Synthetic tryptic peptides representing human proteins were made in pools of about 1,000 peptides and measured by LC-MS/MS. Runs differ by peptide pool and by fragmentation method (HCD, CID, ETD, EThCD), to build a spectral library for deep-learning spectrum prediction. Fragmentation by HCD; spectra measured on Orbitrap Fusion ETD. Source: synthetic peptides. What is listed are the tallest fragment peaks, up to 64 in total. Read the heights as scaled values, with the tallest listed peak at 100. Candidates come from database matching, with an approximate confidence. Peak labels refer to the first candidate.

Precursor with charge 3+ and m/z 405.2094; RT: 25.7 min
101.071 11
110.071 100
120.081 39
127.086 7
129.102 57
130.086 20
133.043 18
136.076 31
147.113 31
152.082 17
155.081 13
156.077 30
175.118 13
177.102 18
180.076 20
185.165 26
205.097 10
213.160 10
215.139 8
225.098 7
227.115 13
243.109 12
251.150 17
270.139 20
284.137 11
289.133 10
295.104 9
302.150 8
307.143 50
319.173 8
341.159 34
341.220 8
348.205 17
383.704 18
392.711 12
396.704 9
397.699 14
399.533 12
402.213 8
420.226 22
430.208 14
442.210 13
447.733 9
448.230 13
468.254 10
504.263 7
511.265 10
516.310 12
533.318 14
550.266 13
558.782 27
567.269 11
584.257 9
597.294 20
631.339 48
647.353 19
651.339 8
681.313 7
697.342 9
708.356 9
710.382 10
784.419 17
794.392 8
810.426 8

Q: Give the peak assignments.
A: 101.071 is imm. Q, 110.071 is imm. H, 120.081 is imm. F, 127.086 is a2, 129.102 is y1-H2O, 130.086 is y1-NH3, 133.043 is imm. C(cam), 147.113 is y1, 155.081 is b2, 177.102 is internal-GF-CO, 205.097 is internal-GF, 284.137 is b5++, 289.133 is y2-H2O, 302.150 is b3, 307.143 is y2, 341.159 is b6++, 341.220 is internal-NLL, 392.711 is y6++, 397.699 is b7++, 399.533 is precursor-NH3+++, 402.213 is y3-H2O, 420.226 is y3, 430.208 is b4, 448.230 is y7-NH3++, 533.318 is y4, 550.266 is y9-NH3++, 558.782 is y9++, 567.269 is b5, 647.353 is y5, 681.313 is b6, 784.419 is y6, 794.392 is b7

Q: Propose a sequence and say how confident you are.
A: PGFQHNLLC[Carbamidomethyl]K [99%]

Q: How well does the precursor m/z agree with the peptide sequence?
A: Referenced to the computed m/z of 405.2097, the error is -0.8 ppm.